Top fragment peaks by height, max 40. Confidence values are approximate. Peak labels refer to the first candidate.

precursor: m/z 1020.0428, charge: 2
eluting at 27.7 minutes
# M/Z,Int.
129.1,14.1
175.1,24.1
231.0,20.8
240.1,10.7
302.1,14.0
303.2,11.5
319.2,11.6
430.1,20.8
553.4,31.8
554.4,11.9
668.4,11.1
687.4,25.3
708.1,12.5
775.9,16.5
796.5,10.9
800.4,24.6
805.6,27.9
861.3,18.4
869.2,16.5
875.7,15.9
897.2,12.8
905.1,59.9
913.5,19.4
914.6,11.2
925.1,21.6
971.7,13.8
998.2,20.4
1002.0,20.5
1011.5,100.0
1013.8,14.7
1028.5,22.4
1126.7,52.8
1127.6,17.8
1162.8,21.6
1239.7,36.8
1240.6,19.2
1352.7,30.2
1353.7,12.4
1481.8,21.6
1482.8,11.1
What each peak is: 175.1 -> y1, 231.0 -> b2, 302.1 -> b3, 303.2 -> y2, 430.1 -> b4, 553.4 -> y4, 554.4 -> y4 iso1, 668.4 -> y5, 687.4 -> b6, 796.5 -> y13-H2O(2+), 800.4 -> b7, 805.6 -> y13(2+), 905.1 -> y15(2+), 913.5 -> b8, 914.6 -> b8 iso1, 1028.5 -> b9, 1126.7 -> y9, 1127.6 -> y9 iso1, 1239.7 -> y10, 1352.7 -> y11, 1481.8 -> y12, 1482.8 -> y12 iso1
Candidate: TEAQKELLDTELDLHKR
Match confidence: secure
Modified residues: none | Calculated mass: 2038.0695 Da | Error: +0.8 ppm | Intensity explained: 58% | Bonds covered: 12 of 16 | Protein match: RNA-binding protein 27 (Rbm27, Q5SFM8) | Protein positions: 897-913 | Organism: Mus musculus

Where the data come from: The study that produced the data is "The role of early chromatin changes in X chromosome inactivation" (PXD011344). This sample is of Mus musculus origin. Sample conditions: strain: TX1072 female embryonic stem cell line or derived clone; material: embryonic stem cell nuclear extract; extract: anti-FLAG immunoprecipitation, on-bead digest. Enzyme: trypsin. Run on Orbitrap Fusion, fragmented with HCD. Fragment masses are of low resolution, good to about 0.5 m/z.